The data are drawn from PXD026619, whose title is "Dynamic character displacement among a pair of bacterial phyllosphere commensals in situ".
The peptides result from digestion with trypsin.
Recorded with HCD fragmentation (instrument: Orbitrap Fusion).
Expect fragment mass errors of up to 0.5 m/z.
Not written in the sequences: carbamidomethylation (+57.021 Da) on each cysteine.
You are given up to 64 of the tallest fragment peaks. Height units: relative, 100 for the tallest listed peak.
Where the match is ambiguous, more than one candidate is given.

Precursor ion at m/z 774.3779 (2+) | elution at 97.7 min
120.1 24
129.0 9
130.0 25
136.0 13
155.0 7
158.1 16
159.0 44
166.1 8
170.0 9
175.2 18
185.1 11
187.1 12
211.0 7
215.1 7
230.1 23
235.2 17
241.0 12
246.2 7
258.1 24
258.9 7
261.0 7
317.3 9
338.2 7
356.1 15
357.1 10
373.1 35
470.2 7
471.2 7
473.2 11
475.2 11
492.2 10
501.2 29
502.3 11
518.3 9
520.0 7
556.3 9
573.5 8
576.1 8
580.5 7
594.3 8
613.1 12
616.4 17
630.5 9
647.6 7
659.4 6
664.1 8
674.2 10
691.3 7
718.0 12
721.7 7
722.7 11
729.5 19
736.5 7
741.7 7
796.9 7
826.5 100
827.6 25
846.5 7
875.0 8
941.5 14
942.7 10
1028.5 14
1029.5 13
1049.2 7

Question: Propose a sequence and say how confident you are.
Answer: WADFSDPLDAIAAR (almost certain)

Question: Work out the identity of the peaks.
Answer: 120.1 is F immonium | 158.1 is y1-NH3 | 175.2 is y1 | 230.1 is a2 | 246.2 is y2 | 258.1 is b2 | 317.3 is y3 | 373.1 is b3 | 471.2 is y9(2+) | 492.2 is a4 | 501.2 is y5 | 616.4 is y6 | 729.5 is y7 | 826.5 is y8 | 827.6 is y8 iso1 | 941.5 is y9 | 1028.5 is y10

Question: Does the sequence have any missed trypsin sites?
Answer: It has none.

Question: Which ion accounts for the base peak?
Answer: m/z 826.5: y8, the last 8 residues (PLDAIAAR), charge 1+.

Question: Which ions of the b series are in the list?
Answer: b2 and b3.

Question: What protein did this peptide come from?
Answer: J domain-containing protein (HKX05_12805, A0A147INC0, Sphingomonas sanguinis), residues 111 to 124; number of other genes with the same peptide: 1.